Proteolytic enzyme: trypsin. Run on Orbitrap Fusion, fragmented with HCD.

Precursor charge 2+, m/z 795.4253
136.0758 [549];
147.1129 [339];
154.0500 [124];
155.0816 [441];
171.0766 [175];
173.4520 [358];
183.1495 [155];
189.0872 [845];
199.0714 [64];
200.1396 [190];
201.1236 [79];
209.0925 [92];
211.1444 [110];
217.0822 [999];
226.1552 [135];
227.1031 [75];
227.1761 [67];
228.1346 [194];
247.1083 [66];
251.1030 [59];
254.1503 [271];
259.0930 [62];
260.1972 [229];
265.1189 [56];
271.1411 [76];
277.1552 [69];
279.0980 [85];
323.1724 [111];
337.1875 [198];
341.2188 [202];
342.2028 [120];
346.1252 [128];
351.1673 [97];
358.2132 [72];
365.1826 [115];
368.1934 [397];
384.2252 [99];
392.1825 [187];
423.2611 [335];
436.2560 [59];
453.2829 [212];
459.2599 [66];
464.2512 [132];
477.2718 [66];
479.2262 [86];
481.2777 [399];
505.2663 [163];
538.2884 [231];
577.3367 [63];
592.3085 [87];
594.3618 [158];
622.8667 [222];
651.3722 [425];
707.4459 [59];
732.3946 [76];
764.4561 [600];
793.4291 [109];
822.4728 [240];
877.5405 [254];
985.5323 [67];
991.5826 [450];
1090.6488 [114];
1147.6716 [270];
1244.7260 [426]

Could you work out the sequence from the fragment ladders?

Precursor m/z = 795.4253, charge = 2+, neutral mass = 1588.836 Da.

The y series is read from the C-terminus and starts from water plus a proton (19.018):
y1 147.1129: +128.0951 = K
y2 260.1972: +113.0843 = L/I
y3 423.2611: +163.0639 = Y
y4 538.2884: +115.0273 = D
y5 651.3722: +113.0838 = L/I
y6 764.4561: +113.0839 = L/I
y7 877.5405: +113.0844 = L/I
y8 991.5826: +114.0421 = N
y9 1090.6488: +99.0662 = V
y10 1147.6716: +57.0228 = G
y11 1244.7260: +97.0544 = P
Last y ion to MH+: 345.12 = a gap that this step does not resolve

Series: b; read from: N-terminus; start: a proton (1.007):
b2 217.0822: +216.0749 = a mass that would fit D + T, or E + S
b3 346.1252: +129.0430 = E

Reading, N- to C-terminus: [216.0749 Da]EPGVNLLLDYLK (unresolved stretches are given as masses). L = Leu or Ile.

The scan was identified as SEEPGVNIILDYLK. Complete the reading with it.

- SE: calculated 216.075, observed 216.0749
Peptide mass: 1588.835 Da (calculated).

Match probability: 0.99
Interpreted peaks: 217.0822 [b2]; 189.0872 [a2]; 764.4561 [y6]; 136.0758 [immonium Y]; 991.5826 [y8]; 155.0816 [int. PG]; 1244.7260 [y11]; 651.3722 [y5]; 481.2777 [int. PGVNI]; 368.1934 [int. PGVN]; 147.1129 [y1]; 423.2611 [y3]; 254.1503 [int. PGV]; 1147.6716 [y10]; 877.5405 [y7]; 538.2884 [y4]; 260.1972 [y2]; 622.8667 [y11^2+]; 341.2188 [int. NII]; 228.1346 [int. NI]; 200.1396 [int. NI-28]; 392.1825 [int. LDY]; 505.2663 [int. ILDY]; 594.3618 [int. PGVNII]; 346.1252 [b3]; 342.2028 [int. ILD]; 1090.6488 [y9]; 384.2252 [int. GVNI]; 209.0925 [int. EP-18]; 279.0980 [int. DY]; 271.1411 [int. GVN]; 227.1031 [int. EP]; 277.1552 [int. YL]; 227.1761 [int. II]; 199.0714 [b2-18]; 259.0930 [int. EE]; 251.1030 [int. DY-28]